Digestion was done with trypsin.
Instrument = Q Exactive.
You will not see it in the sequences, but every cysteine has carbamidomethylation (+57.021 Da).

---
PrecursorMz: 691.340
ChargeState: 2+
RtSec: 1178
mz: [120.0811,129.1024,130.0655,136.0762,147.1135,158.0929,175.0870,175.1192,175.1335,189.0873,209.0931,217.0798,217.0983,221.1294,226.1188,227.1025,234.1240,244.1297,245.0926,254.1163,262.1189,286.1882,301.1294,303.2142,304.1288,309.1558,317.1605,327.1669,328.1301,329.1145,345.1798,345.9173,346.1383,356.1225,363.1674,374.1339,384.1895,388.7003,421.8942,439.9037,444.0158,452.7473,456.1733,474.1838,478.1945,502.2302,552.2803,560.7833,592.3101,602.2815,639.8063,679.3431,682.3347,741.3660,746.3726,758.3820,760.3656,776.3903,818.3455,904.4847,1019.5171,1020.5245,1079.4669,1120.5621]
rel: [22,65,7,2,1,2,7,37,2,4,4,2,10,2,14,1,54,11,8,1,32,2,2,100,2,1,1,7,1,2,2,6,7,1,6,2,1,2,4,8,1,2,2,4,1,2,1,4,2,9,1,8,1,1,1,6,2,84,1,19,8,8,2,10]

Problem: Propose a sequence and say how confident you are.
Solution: NFTDKPSSSDKR - 99%

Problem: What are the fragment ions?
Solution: 175.1192 (y1) | 303.2142 (y2) | 592.3101 (y5) | 679.3431 (y6) | 776.3903 (y7) | 388.7003 (y7²⁺) | 904.4847 (y8) | 452.7473 (y8²⁺) | 1019.5171 (y9) | 1120.5621 (y10) | 560.7833 (y10²⁺) | 262.1189 (b2) | 363.1674 (b3) | 478.1945 (b4) | 1079.4669 (b10) | 158.0929 (y1-NH3) | 286.1882 (y2-NH3) | 758.3820 (y7-H2O) | 245.0926 (b2-NH3) | 346.1383 (b3-NH3) | 234.1240 (a2) | 682.3347 (precursor-H2O²⁺) | 244.1297 (DK internal) | 327.1669 (TDK-H2O internal) | 345.1798 (TDK internal) | 474.1838 (PSSSD internal) | 602.2815 (PSSSDK internal) | 120.0811 (imm. F) | 1020.5245 (y9 M+1)

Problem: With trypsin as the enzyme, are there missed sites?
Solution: After K11; 1 in total.

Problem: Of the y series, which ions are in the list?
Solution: y1, y2, y5, y6, y7, y8, y9 and y10.

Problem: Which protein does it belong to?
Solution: VWFA domain-containing protein (TDE_2296, Q73KC2), residues 28 to 39.